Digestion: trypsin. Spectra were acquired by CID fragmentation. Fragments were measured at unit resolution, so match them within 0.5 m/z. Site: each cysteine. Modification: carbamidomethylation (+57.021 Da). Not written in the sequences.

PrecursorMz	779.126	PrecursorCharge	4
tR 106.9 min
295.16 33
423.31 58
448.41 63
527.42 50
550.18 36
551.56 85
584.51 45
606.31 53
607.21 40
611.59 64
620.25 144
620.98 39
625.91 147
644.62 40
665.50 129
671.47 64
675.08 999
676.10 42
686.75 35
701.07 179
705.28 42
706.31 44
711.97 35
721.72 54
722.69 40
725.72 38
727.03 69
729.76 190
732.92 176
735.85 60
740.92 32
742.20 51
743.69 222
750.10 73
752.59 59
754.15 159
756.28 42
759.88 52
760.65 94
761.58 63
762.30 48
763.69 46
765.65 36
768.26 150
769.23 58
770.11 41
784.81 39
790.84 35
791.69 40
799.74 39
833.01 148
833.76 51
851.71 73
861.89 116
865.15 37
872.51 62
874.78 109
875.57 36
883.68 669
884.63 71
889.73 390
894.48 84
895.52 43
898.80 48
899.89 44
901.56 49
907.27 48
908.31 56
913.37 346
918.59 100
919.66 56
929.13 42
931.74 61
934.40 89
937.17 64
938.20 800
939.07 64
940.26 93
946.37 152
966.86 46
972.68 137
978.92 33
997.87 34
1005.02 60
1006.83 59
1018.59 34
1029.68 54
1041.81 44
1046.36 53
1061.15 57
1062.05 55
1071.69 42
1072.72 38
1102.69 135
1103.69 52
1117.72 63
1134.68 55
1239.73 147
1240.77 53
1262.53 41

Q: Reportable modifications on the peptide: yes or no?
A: No.

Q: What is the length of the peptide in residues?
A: It has 27 residues.

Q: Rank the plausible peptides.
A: TPDGEFRDIAHPINSDMRQEIQDAVMK
Confidence: firm, 99%
Other possibilities: nothing close

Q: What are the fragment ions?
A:
y4 448.41
y16^3+ 625.91
y11^2+ 675.08
y14^2+ 833.01
b16-18^2+ 874.78
b16^2+ 883.68
y15^2+ 889.73
b24^3+ 913.37
b8 918.59
b8 iso1 919.66
y24^3+ 934.40
y16^2+ 938.20
b25^3+ 946.37
y25^3+ 972.68
b10 1102.69
b10 iso1 1103.69
b11 1239.73
b11 iso1 1240.77

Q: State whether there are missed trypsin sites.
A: 2 skipped, after R7 and R18.

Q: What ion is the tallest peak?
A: The peak at m/z 675.08 comes from y11^2+, that is, the last 11 residues (MRQEIQDAVMK), charge 2+.